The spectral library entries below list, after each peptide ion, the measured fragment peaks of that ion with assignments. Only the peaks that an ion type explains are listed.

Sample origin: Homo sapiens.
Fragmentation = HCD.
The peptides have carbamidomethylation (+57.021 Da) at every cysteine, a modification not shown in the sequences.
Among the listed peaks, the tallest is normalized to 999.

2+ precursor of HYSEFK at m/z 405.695
Peak: 110.072, Intensity: 999 [immonium H]
Peak: 301.131, Intensity: 785 [b2]
Peak: 120.082, Intensity: 572 [immonium F]
Peak: 129.103, Intensity: 508 [y1-H2O]
Peak: 294.183, Intensity: 497 [y2]
Peak: 273.136, Intensity: 435 [a2]
Peak: 130.087, Intensity: 369 [y1-NH3]
Peak: 147.114, Intensity: 330 [y1]
Peak: 673.323, Intensity: 223 [y5]
Peak: 517.207, Intensity: 175 [b4]
Peak: 510.259, Intensity: 149 [y4]
Peak: 136.077, Intensity: 136 [immonium Y]
Peak: 362.136, Intensity: 132 [internal YSE-H2O]
Peak: 276.171, Intensity: 130 [y2-H2O]
Peak: 499.196, Intensity: 114 [b4-H2O]
Peak: 233.094, Intensity: 78 [internal YS-H2O]
Peak: 380.145, Intensity: 76 [internal YSE]
Peak: 636.281, Intensity: 71 [a5]
Peak: 370.153, Intensity: 69 [b3-H2O]
Peak: 217.083, Intensity: 65 [internal SE]
Peak: 388.163, Intensity: 57 [b3]
Peak: 251.104, Intensity: 53 [internal YS]
Peak: 489.211, Intensity: 47 [a4]
Peak: 664.275, Intensity: 35 [b5]
Peak: 223.108, Intensity: 34 [internal YS-CO]
Peak: 655.316, Intensity: 20 [y5-H2O]
Peak: 423.225, Intensity: 19 [y3]
Peak: 277.119, Intensity: 19 [internal EF]
Assignment confidence: secure

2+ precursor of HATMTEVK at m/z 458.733
Peak: 110.072, Intensity: 999 [immonium H]
Peak: 129.103, Intensity: 938 [y1-H2O]
Peak: 246.183, Intensity: 930 [y2]
Peak: 147.114, Intensity: 874 [y1]
Peak: 130.087, Intensity: 769 [y1-NH3]
Peak: 209.105, Intensity: 722 [b2]
Peak: 357.215, Intensity: 324 [y3-H2O]
Peak: 708.366, Intensity: 295 [y6]
Peak: 181.110, Intensity: 267 [a2]
Peak: 779.400, Intensity: 261 [y7]
Peak: 231.098, Intensity: 251 [internal TE]
Peak: 653.278, Intensity: 197 [b6-H2O]
Peak: 228.172, Intensity: 191 [y2-H2O]
Peak: 375.227, Intensity: 136 [y3]
Peak: 671.281, Intensity: 132 [b6]
Peak: 524.229, Intensity: 114 [b5-H2O]
Peak: 233.097, Intensity: 106 [internal TM]
Peak: 213.088, Intensity: 103 [internal TE-H2O]
Peak: 310.153, Intensity: 91 [b3]
Peak: 203.104, Intensity: 48 [internal TE-CO]
Peak: 463.186, Intensity: 45 [internal TMTE]
Peak: 761.386, Intensity: 45 [y7-H2O]
Peak: 330.167, Intensity: 44 [internal TEV]
Assignment confidence: secure

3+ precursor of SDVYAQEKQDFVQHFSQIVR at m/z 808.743
Peak: 749.431, Intensity: 999 [y6]
Peak: 302.135, Intensity: 975 [b3]
Peak: 886.490, Intensity: 970 [y7]
Peak: 602.362, Intensity: 659 [y5]
Peak: 1014.548, Intensity: 637 [y8]
Peak: 203.066, Intensity: 422 [b2]
Peak: 136.076, Intensity: 408 [immonium Y]
Peak: 175.119, Intensity: 405 [y1]
Peak: 443.748, Intensity: 340 [y7^2]
Peak: 980.505, Intensity: 335 [y16^2]
Peak: 936.476, Intensity: 284 [y15-NH3^2]
Peak: 120.080, Intensity: 272 [immonium F]
Peak: 1375.716, Intensity: 263 [y11]
Peak: 880.958, Intensity: 257 [y14^2]
Peak: 816.436, Intensity: 229 [y13^2]
Peak: 1113.618, Intensity: 220 [y9]
Peak: 1260.681, Intensity: 192 [y10]
Peak: 1503.776, Intensity: 189 [y12]
Peak: 1062.039, Intensity: 187 [y17^2]
Peak: 465.198, Intensity: 164 [b4]
Peak: 240.134, Intensity: 148 [internal EK-H2O]
Peak: 536.236, Intensity: 147 [b5]
Peak: 235.144, Intensity: 143 [internal VY-CO]
Peak: 200.103, Intensity: 136 [internal AQ]
Peak: 499.267, Intensity: 132 [y8-NH3^2]
Peak: 274.187, Intensity: 130 [y2]
Peak: 944.987, Intensity: 129 [y15^2]
Peak: 630.846, Intensity: 124 [y10^2]
Peak: 1164.521, Intensity: 124 [b10]
Peak: 498.771, Intensity: 120 [y8-H2O^2]
Peak: 997.523, Intensity: 120 [y8-NH3]
Peak: 515.331, Intensity: 119 [y4]
Peak: 492.209, Intensity: 117 [internal YAQE]
Peak: 363.167, Intensity: 112 [internal YAQ]
Peak: 263.139, Intensity: 111 [internal VY]
Peak: 235.108, Intensity: 108 [internal YA]
Peak: 708.356, Intensity: 104 [y17^3]
Peak: 971.995, Intensity: 103 [y16-NH3^2]
Peak: 274.140, Intensity: 100 [a3]
Peak: 437.202, Intensity: 98 [a4]
Peak: 258.108, Intensity: 91 [internal QE]
Peak: 329.146, Intensity: 90 [internal AQE]
Peak: 175.072, Intensity: 88 [a2]
Peak: 935.979, Intensity: 87 [y15-H2O^2]
Peak: 872.452, Intensity: 81 [y14-NH3^2]
Peak: 207.113, Intensity: 80 [internal YA-CO]
Peak: 285.135, Intensity: 77 [internal HF]
Peak: 1311.594, Intensity: 75 [b11]
Peak: 387.271, Intensity: 69 [y3]
Peak: 258.145, Intensity: 69 [internal EK]
Peak: 257.140, Intensity: 68 [internal HF-CO]
Peak: 741.384, Intensity: 67 [y18^3]
Assignment confidence: probable